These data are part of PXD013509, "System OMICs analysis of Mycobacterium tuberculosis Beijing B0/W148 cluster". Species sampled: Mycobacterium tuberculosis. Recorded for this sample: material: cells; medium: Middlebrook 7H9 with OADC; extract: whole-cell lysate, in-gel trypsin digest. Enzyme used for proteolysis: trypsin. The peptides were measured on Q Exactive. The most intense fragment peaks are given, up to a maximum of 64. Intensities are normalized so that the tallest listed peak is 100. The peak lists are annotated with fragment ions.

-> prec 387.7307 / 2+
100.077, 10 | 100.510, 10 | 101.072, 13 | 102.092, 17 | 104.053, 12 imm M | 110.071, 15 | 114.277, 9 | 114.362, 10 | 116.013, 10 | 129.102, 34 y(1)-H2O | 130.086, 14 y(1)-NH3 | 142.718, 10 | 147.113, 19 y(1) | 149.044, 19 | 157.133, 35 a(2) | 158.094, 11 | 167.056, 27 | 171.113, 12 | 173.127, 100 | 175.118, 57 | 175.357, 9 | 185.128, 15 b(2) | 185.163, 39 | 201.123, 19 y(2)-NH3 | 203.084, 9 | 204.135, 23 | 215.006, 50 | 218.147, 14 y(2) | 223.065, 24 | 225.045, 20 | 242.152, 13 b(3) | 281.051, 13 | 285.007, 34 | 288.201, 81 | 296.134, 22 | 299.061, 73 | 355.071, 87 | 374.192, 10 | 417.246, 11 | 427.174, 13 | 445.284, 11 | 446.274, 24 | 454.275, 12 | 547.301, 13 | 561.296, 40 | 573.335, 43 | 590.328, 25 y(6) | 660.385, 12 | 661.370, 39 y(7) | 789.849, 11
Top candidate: IAGIMAAK
ID confidence: confident, 98%
Molecular formula: C34H63N9O9S
Error: -0.1 ppm
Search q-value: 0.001
Neutral mass: 773.447 Da
Order not fixed by the main ion series: I4-A6